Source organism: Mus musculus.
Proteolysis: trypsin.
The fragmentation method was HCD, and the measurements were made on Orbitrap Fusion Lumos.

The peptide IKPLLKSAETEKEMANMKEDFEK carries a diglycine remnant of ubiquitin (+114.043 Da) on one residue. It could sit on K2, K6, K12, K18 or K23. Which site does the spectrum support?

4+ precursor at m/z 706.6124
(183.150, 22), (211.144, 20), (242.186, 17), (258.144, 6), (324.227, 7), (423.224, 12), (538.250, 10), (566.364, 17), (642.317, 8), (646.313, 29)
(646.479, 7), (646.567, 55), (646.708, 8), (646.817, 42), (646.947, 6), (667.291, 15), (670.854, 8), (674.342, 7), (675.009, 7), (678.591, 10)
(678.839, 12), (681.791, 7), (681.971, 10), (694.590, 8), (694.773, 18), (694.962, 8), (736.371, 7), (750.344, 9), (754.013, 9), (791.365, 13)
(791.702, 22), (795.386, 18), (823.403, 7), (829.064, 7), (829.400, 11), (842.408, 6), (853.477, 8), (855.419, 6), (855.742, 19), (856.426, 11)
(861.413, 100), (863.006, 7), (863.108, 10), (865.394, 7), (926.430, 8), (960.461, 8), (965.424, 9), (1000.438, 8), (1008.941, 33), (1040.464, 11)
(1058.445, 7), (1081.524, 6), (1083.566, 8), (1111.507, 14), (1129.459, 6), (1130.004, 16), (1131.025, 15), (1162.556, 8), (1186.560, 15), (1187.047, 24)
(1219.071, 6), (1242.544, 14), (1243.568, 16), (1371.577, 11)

The peptide is IKPLLK[GG]SAETEKEMANMKEDFEK, with the modification on K6. Supporting ion data: b2 at 242.186, y21+++ at 861.413 and y18++ at 1130.004. Fit: K6, not K2. The observation of y12++ at 750.344, y16++ at 965.424 and y17++ at 1008.941 is consistent with K6 and inconsistent with K12. Judged by y6 at 795.386, y17++ at 1008.941 and y9 at 1111.507, the fit is to K6 and not to K18.

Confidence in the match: 0.95
Peak identities:
  242.19 b2
  258.14 y2-H2O
  324.23 internal-PLL
  423.22 y3
  538.25 y4
  566.36 internal-PLLK[GG]
  646.31 y21++++
  646.57 y21++++ iso1
  646.82 y21++++ iso2
  667.29 y5
  750.34 y12++
  791.37 y19+++
  791.70 y19+++ iso1
  795.39 y6
  829.06 y20+++
  829.40 y20+++ iso1
  861.41 y21+++
  865.39 y14++
  926.43 y7
  965.42 y16++
  1000.44 y17-NH3++
  1008.94 y17++
  1040.46 y8
  1111.51 y9
  1130.00 y18++
  1186.56 y19++
  1242.54 y10
  1371.58 y11